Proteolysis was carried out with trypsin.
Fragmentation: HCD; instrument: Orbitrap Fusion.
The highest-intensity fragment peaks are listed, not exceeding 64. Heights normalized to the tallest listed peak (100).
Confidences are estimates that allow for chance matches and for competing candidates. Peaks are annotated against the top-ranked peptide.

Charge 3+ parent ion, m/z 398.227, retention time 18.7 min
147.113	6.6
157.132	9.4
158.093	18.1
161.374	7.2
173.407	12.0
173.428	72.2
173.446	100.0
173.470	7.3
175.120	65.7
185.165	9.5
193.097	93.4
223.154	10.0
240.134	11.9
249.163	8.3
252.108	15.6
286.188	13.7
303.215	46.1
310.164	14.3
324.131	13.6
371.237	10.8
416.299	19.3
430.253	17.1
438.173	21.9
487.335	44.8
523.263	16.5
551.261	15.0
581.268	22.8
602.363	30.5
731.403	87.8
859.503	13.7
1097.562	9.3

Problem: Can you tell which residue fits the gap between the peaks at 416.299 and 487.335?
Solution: A gap of 71.036 fits alanine (A), residue mass 71.037.

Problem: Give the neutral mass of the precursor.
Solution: A neutral mass of 1191.659 Da follows from (m/z − 1.00728) × 3.

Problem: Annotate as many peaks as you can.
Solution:
m/z 175.120: y1
m/z 303.215: y2
m/z 416.299: y3
m/z 487.335: y4
m/z 602.363: y5
m/z 731.403: y6
m/z 859.503: y7
m/z 430.253: y7(2+)
m/z 158.093: y1-NH3
m/z 286.188: y2-NH3
m/z 193.097: a2

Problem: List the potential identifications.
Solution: GYIKEDAIKR (confidence 99%)

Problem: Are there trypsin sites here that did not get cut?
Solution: 2 left uncut: after K4 and K9.